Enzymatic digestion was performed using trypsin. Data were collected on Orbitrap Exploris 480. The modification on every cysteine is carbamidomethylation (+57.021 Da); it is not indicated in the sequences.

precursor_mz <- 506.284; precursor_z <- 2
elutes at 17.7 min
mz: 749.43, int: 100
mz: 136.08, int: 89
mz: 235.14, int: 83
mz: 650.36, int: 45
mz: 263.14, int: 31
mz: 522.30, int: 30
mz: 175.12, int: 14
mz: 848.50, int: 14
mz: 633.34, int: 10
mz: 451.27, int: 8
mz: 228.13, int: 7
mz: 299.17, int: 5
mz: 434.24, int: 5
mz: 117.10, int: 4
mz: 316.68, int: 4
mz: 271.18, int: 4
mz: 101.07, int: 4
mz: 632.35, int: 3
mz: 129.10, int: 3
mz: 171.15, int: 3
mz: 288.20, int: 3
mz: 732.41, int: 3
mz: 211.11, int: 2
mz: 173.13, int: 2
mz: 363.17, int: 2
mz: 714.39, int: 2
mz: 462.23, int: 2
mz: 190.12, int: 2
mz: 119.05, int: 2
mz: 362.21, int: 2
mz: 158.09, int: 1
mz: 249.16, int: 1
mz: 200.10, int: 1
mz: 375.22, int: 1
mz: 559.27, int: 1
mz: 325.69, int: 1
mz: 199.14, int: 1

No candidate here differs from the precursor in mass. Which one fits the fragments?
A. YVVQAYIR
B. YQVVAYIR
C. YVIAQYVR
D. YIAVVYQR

A - YVVQAYIR. A count of matched b and y ions gives 11 for A, 5 for B, 5 for C and 2 for D.

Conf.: confident, 99%
Peak assignments: {"101.07": "imm. Q", "136.08": "imm. Y", "158.09": "y(1)-NH3", "171.15": "int VV-CO", "175.12": "y(1)", "199.14": "int VV", "200.10": "int QA", "228.13": "int VQ", "235.14": "a(2)", "263.14": "b(2)", "271.18": "y(2)-NH3", "288.20": "y(2)", "299.17": "int VQA", "325.69": "y(5)^2+", "362.21": "b(3)", "363.17": "int QAY", "375.22": "y(6)^2+", "434.24": "y(3)-NH3", "451.27": "y(3)", "462.23": "int VQAY", "522.30": "y(4)", "633.34": "y(5)-NH3", "650.36": "y(5)", "732.41": "y(6)-NH3", "749.43": "y(6)", "848.50": "y(7)"}